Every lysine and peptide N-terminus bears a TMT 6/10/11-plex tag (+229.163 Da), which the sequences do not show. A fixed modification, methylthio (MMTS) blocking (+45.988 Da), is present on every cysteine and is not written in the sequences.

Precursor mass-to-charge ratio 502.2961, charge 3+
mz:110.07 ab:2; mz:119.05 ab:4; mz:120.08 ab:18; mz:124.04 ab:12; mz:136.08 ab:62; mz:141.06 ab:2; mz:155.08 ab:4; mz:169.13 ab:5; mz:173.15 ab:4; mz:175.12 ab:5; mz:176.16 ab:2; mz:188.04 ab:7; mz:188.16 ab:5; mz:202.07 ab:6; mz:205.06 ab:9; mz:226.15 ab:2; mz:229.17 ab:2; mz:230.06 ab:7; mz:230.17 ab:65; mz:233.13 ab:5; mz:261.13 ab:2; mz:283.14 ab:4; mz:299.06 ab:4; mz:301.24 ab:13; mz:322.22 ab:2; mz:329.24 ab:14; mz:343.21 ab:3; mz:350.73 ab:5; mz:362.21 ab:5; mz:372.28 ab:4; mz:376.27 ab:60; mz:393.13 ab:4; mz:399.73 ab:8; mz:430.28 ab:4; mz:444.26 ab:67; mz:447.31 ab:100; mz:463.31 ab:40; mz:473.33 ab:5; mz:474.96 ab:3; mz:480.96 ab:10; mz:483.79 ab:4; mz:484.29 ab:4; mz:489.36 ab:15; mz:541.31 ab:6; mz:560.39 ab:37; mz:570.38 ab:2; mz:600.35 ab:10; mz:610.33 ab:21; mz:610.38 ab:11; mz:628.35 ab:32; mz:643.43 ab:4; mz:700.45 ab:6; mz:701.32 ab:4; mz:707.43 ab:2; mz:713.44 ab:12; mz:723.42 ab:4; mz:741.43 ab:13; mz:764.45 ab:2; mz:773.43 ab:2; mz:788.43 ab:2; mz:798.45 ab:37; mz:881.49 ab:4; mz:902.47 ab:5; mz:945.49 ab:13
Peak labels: {"205.06": "internal GM(ox)", "230.17": "intact tag", "233.13": "internal M(ox)I-CO", "261.13": "internal M(ox)I", "301.24": "a1", "329.24": "b1", "376.27": "y1", "430.28": "y2-NH3", "444.26": "b2", "447.31": "y2", "480.96": "p-CH4SO^3", "541.31": "b3", "560.39": "y3", "600.35": "a4", "610.33": "b4-H2O", "628.35": "b4", "643.43": "y4-CH4SO", "700.45": "y5-CH4SO", "707.43": "y4", "713.44": "a5", "723.42": "b5-H2O", "741.43": "b5", "764.45": "y5", "798.45": "b6", "881.49": "b7-CH4SO", "945.49": "b7"}
Putative peptide: VDPSLGM(ox)IAK
Est. probability: 99%
Modifications: oxidation on M7
Calculated mass: 1503.8736 Da
Precursor mass error: -4.8 ppm
Cleavages seen: 9 of 9
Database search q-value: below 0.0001
Precursor neutral mass: 1503.866 Da
Order not fixed by the main ion series: none

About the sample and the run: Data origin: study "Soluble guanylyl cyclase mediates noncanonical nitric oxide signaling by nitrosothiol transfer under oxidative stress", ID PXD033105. Species in the dataset: Mus musculus and Rattus norvegicus. Peptides were produced with trypsin as the protease. Acquired on Q Exactive HF.